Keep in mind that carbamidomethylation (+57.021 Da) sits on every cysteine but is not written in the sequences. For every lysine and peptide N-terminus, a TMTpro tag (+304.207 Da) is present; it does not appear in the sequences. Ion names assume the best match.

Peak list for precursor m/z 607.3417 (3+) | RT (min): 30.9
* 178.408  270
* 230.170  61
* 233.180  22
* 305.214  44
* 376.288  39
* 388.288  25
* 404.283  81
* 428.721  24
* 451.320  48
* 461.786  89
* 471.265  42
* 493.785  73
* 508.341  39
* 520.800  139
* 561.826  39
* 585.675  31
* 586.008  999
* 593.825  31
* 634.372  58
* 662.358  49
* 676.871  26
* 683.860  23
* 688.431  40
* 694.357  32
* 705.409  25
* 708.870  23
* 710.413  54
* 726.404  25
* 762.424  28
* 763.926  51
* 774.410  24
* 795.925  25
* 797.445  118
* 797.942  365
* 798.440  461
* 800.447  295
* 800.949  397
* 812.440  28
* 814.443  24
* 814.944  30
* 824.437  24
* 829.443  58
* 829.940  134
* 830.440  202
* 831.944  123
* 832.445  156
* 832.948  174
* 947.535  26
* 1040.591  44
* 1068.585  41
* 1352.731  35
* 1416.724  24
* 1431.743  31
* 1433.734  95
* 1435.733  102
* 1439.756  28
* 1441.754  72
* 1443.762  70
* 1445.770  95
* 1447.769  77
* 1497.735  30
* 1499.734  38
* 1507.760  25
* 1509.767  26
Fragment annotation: none
Proposed peptide: no confident match
Precursor neutral mass: 1819.003 Da

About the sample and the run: This sample is of Homo sapiens origin. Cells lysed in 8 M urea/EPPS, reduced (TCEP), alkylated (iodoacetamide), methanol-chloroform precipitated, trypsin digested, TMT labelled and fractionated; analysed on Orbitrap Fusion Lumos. Proteolysis was carried out with trypsin. Spectra from Orbitrap Fusion Lumos, fragmentation method HCD.